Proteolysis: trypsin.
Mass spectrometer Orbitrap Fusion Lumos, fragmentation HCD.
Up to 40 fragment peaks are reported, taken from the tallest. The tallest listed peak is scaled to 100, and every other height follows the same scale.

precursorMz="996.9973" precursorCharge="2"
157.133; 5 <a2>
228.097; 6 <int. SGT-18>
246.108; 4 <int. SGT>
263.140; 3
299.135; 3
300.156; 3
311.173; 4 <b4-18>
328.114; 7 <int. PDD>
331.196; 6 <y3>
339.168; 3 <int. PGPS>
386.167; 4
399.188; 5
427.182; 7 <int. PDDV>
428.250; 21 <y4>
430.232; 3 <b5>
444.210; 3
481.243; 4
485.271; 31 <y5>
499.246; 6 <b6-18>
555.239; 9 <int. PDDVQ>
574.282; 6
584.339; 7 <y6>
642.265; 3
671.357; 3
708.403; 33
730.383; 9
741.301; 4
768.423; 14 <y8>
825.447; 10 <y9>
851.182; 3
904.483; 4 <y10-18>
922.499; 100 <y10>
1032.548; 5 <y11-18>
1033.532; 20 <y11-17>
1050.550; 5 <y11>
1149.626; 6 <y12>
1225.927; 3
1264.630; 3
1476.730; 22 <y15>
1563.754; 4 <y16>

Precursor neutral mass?
Multiplying (m/z − 1.00728) by 2 gives a neutral mass of 1991.980 Da.

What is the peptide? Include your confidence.
1. ALSGTSPDDVQPGPSVGPPSK, 99%

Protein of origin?
Nitric oxide synthase-interacting protein (NOSIP, Q9Y314), residues 133 to 153.

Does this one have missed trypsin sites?
Zero.